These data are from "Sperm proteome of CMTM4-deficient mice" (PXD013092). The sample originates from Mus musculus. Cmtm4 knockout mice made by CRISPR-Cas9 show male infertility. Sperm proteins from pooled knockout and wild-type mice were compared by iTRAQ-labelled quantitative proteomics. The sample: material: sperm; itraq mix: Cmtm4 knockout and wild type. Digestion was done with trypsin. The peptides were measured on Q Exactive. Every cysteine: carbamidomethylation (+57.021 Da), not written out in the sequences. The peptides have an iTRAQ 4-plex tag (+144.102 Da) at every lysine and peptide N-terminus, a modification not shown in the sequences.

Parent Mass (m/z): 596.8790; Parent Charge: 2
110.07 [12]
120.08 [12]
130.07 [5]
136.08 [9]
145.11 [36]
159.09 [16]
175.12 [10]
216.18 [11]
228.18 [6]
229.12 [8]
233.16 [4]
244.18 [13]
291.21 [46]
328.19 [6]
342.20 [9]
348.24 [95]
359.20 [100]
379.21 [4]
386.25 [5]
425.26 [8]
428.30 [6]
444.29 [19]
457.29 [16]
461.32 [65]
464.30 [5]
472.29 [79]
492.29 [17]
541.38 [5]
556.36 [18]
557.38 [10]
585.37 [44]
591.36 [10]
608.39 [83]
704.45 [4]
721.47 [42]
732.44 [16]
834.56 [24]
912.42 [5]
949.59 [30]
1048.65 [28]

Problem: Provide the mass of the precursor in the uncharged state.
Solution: 1191.743 Da = 2 × (m/z − 1.00728).

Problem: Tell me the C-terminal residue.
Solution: Residue: lysine (K).

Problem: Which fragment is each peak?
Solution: 291.21: y1, 348.24: y2, 461.32: y3, 608.39: y4, 721.47: y5, 834.56: y6, 949.59: y7, 244.18: b1, 359.20: b2, 472.29: b3, 585.37: b4, 732.44: b5, 591.36: y4-NH3, 704.45: y5-NH3, 216.18: a1, 444.29: a3, 557.38: a4, 229.12: int DL, 342.20: int DLL, 120.08: immonium F, 145.11: tag ion

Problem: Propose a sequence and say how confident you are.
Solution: VDLLFLGK
Confidence: secure
Also possible: nothing close

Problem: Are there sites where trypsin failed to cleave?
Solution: Count: 0.